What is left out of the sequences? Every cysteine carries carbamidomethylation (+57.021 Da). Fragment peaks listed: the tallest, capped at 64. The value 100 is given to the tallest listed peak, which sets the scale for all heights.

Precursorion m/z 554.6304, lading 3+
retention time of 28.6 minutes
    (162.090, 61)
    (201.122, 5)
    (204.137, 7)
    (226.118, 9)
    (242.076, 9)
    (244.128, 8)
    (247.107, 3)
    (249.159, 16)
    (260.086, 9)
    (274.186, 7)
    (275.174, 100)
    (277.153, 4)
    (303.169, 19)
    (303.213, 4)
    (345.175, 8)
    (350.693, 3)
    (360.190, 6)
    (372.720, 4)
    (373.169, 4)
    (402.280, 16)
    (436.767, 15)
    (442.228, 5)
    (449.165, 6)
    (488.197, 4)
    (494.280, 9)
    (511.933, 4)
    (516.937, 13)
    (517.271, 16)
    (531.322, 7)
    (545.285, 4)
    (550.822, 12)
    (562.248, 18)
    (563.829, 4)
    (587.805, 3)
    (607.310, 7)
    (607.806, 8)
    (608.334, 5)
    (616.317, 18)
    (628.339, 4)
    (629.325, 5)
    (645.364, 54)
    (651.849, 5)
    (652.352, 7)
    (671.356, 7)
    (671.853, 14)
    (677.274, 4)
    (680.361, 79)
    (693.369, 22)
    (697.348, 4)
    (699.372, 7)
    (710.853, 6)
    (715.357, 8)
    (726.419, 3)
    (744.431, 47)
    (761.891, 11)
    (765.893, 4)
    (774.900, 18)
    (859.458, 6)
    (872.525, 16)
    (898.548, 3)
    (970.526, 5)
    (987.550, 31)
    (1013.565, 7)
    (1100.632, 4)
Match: (+26)-IYGSDIDKVNEVRK
Probability: 0.85
Modifications: an acetaldehyde adduct on the N-terminus
Explained intensity: 64%
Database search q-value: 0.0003
Taxon: Flavobacterium johnsoniae
Peak assignments:
| m/z | ion |
|---|---|
| 303.213 | y2 |
| 402.280 | y3 |
| 531.322 | y4 |
| 645.364 | y5 |
| 744.431 | y6 |
| 372.720 | y6²⁺ |
| 872.525 | y7 |
| 436.767 | y7²⁺ |
| 987.550 | y8 |
| 494.280 | y8²⁺ |
| 1100.632 | y9 |
| 550.822 | y9²⁺ |
| 608.334 | y10²⁺ |
| 651.849 | y11²⁺ |
| 680.361 | y12²⁺ |
| 761.891 | y13²⁺ |
| 303.169 | b2 |
| 360.190 | b3 |
| 562.248 | b5 |
| 628.339 | y5-NH3 |
| 726.419 | y6-H2O |
| 970.526 | y8-NH3 |
| 671.356 | y12-H2O²⁺ |
| 671.853 | y12-NH3²⁺ |
| 275.174 | a2 |
| 242.076 | GSD-H2O internal |
| 244.128 | DK internal |
| 260.086 | GSD internal |
| 373.169 | GSDI internal |
| 442.228 | VNEV internal |
| 652.352 | y11²⁺ 13C |

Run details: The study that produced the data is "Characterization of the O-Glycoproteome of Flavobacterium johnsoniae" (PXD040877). Derived from Flavobacterium johnsoniae UW101. Sample details: strain: UW101; material: soluble fraction; extract: SDS-PAGE gel bands, trypsin digest. The digesting enzyme was trypsin. Instrument for these spectra: Orbitrap Fusion Lumos.